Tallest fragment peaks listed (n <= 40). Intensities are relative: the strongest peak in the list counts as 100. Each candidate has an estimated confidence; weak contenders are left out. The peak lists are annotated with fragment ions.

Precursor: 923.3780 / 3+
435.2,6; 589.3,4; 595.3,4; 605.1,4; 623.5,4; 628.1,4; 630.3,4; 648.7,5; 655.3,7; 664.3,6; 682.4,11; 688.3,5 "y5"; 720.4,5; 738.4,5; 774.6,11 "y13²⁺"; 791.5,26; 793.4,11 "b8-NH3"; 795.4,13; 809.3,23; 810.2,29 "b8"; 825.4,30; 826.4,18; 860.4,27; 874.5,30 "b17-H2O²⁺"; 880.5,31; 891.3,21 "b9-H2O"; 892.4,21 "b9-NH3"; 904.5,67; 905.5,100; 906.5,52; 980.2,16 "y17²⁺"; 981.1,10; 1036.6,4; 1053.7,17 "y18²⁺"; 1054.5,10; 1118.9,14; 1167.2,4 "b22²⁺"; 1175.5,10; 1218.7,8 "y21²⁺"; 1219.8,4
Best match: SSSASNEFVPNTSDNNNNSNN[+0.9840]HNM[+15.9949]R (prob. 25%); alternatively SSSASNEFVPNTSDNNNNSNNHN[+0.9840]M[+15.9949]R (prob. 20%); alternatively SSSASNEFVPNTSDNNNN[+0.9840]SNNHNM[+15.9949]R (prob. 5%); alternatively SSSASNEFVPNTSDNNNNSN[+0.9840]NHNM[+15.9949]R (prob. 5%); alternatively other (prob. 45%)
The site of the modification is ambiguous.

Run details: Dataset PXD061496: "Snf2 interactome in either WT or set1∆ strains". Material from Saccharomyces cerevisiae was analysed. Sample conditions: material: Snf2-GFP affinity purification; extract: GFP nanobody pull-down, in-gel trypsin digest. Proteins were proteolysed with trypsin. Spectra from Orbitrap Fusion. Fragment masses are of low resolution, good to about 0.5 m/z.